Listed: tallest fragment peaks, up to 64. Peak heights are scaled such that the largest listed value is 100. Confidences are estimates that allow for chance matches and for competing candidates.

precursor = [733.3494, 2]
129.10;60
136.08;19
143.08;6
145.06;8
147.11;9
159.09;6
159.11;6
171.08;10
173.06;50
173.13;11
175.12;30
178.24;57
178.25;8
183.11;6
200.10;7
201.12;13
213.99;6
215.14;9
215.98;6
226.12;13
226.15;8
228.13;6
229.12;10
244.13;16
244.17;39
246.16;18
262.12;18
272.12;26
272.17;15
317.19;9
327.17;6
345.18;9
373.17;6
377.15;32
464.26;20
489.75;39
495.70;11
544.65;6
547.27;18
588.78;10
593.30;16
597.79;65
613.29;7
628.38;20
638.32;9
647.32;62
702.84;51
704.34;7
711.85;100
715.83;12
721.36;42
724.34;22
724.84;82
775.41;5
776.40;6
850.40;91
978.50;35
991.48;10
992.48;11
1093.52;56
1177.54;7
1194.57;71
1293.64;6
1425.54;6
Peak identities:
175.12,y1 +R
246.16,y2 +A
317.19,y3 +A
464.26,y4 +F
593.30,y5 +E
721.36,y6 +Q
850.40,y7 +E
978.50,y8 +K
489.75,y8++
1093.52,y9 +D
547.27,y9++
1194.57,y10 +T
597.79,y10++
1293.64,y11 +V
647.32,y11++
173.06,b1 +[+43.0058]-E
272.12,b2 +V
373.17,b3 +T
704.34,y6-NH3
1177.54,y10-NH3
588.78,y10-H2O++
638.32,y11-H2O++
145.06,a1
244.13,a2
345.18,a3
724.34,p-H2O++
724.84,p-NH3++
143.08,int. AA
173.13,int. VT-CO
183.11,int. VT-H2O
201.12,int. VT
Call: [+43.0058]-EVTDKEQEFAAR
How sure: probable
Modified residues: carbamylation on the N-terminus; Formula: C61H96N18O24; Theoretical neutral mass: 1464.6845 Da; Backbone bonds with an ion: 11 of 11; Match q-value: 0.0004; Taxon: Homo sapiens; Observed mass: 1464.684 Da; Order not shown by the fragments: none

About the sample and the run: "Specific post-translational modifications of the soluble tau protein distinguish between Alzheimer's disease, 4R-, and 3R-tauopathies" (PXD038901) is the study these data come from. The analysed material came from Homo sapiens. The proteins had been digested by trypsin. Spectra were recorded on Orbitrap Fusion Lumos using HCD fragmentation.